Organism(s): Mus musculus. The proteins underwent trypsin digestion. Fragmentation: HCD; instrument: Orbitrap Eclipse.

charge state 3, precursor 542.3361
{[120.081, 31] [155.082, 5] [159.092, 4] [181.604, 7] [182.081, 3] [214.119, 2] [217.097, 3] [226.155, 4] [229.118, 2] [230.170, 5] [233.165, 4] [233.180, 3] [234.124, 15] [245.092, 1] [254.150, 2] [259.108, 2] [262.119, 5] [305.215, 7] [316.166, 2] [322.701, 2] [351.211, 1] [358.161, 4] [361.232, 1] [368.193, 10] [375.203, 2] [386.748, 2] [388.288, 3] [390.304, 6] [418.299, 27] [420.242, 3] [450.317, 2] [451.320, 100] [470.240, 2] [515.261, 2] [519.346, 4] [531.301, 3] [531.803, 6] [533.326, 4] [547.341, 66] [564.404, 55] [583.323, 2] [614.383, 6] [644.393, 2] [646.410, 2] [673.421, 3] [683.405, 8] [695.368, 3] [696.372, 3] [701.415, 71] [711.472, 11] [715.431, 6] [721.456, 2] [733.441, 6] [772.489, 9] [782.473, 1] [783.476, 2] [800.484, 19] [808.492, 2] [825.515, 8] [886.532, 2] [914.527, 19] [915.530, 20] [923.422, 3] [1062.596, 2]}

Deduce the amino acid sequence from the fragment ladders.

Precursor neutral mass is 1623.986 Da (m/z 542.3361, charge state 3+).

y ladder from the C-terminus, baseline water + proton = 19.018:
y1 451.320: +432.302 = K(+304.21)
y2 564.404: +113.084 = L/I
y3 711.472: +147.068 = F
y4 825.515: +114.043 = N
MH+ exceeds the last y ion by 799.48, corresponding to unidentified residues

From the N-terminus, the b series, with one proton (1.007) as its origin:
b1 418.299: +417.292 = L/I with the terminal +304.21
b2 547.341: +129.042 = E
b3 644.393: +97.052 = P
b4 701.415: +57.022 = G
b5 800.484: +99.069 = V
b6 914.527: +114.043 = N
Remaining mass between the last b ion and MH+ - H2O: 692.46 = unidentified residues

Calculated mass 1623.985 Da; matched peptide (+304.21)-IEPGVNFLK(+304.21). The ladders do not distinguish L from I.

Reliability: 0.99
Labelled peaks: 120.081 [immonium F] | 155.082 [int(PG)] | 214.119 [int(VN)] | 234.124 [int(NF-28)] | 254.150 [int(PGV)] | 262.119 [int(NF)] | 305.215 [cleaved tag] | 368.193 [int(PGVN)] | 375.203 [int(NFL)] | 390.304 [a1] | 418.299 [b1] | 451.320 [y1] | 515.261 [int(PGVNF)] | 519.346 [a2] | 547.341 [b2] | 564.404 [y2] | 644.393 [b3] | 673.421 [a4] | 683.405 [b4-18] | 701.415 [b4] | 711.472 [y3] | 772.489 [a5] | 782.473 [b5-18] | 800.484 [b5] | 808.492 [y4-17] | 825.515 [y4] | 886.532 [a6] | 914.527 [b6] | 915.530 [b6 M+1]